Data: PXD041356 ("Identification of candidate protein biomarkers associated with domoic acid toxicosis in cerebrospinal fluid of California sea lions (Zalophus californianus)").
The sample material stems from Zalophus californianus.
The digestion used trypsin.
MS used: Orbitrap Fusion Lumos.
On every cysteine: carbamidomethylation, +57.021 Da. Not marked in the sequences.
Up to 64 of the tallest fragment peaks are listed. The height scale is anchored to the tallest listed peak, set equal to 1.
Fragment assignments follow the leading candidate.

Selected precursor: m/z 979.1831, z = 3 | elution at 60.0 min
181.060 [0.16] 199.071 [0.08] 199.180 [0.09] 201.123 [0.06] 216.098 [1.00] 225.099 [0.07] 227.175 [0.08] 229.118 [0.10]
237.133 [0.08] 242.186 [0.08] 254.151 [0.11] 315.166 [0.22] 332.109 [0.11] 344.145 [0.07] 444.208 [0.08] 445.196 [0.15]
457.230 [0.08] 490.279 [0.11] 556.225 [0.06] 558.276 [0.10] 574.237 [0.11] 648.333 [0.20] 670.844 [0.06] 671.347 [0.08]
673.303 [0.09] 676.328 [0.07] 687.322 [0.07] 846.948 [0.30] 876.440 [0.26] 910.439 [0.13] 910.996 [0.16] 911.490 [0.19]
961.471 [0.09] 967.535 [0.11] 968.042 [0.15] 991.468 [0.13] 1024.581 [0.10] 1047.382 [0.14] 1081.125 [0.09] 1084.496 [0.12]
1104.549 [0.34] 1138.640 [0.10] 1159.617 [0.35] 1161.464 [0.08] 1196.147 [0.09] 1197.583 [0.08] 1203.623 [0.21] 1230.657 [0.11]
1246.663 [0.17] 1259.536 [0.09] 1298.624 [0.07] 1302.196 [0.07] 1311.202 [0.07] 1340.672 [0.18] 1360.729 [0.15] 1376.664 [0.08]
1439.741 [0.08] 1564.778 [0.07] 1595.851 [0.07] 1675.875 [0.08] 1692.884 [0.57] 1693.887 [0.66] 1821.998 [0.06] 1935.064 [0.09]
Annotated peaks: -
Peptide candidates: no peptide assigned